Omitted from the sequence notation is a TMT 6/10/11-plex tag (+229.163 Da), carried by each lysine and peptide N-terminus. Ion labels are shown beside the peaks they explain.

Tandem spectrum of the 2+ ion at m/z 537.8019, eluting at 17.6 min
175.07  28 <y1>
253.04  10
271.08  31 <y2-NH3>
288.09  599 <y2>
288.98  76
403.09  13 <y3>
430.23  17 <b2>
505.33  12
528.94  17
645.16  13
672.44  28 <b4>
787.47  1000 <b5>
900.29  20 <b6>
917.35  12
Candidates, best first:
#1 AELEDLR - about even, 50%
#2 AEIEDIR - about even, 50%
Mass alone cannot separate the I and L versions.
Precursor neutral mass: 1073.589 Da

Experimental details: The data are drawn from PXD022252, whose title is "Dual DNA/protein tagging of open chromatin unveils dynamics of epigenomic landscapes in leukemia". Source organism: Homo sapiens. Experimental condition: material: nuclear lysate; extract: streptavidin enrichment of biotin-tagged chromatin proteins. The peptides result from digestion with trypsin. The peptide ions were fragmented by CID; the mass spectrometer was LTQ Orbitrap. MS2 resolution: low (0.5 m/z tolerance).